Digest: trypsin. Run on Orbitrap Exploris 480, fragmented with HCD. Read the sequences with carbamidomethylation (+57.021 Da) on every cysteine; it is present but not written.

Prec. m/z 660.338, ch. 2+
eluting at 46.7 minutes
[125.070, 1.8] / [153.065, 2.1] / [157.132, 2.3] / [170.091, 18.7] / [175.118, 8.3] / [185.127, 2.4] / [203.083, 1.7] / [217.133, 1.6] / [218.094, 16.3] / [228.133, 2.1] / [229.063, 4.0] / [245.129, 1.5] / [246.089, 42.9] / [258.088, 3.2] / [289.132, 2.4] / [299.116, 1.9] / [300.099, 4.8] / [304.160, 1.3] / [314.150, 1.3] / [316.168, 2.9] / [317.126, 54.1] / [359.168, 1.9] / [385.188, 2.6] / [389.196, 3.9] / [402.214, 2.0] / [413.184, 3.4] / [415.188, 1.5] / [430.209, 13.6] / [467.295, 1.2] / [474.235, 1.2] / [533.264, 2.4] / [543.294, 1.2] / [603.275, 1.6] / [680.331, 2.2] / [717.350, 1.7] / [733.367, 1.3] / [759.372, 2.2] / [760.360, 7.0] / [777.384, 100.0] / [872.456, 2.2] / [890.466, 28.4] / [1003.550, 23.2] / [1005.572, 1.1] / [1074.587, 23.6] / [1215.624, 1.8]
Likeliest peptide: NMALLPFTQER - 99%
Elemental formula: C58H94N16O17S; Share of listed intensity explained: 90%; Precursor neutral mass: 1318.661 Da; Order not shown by the fragments: N1-M2, T8-Q9
Ions assigned:
mz,ion
157.132,int. AL-CO
175.118,y1
185.127,int. AL
203.083,int. MA
217.133,int. PF-CO
218.094,a2
229.063,b2-NH3
245.129,int. PF
246.089,b2
289.132,a3
299.116,b3-H2O
300.099,b3-NH3
304.160,y2
316.168,int. MAL
317.126,b3
389.196,y6++
402.214,a4
413.184,b4-NH3
415.188,y3-NH3
430.209,b4
474.235,int. PFTQ
533.264,y4
543.294,b5
603.275,int. PFTQE
680.331,y5
759.372,y6-H2O
760.360,y6-NH3
777.384,y6
872.456,y7-H2O
890.466,y7
1003.550,y8
1074.587,y9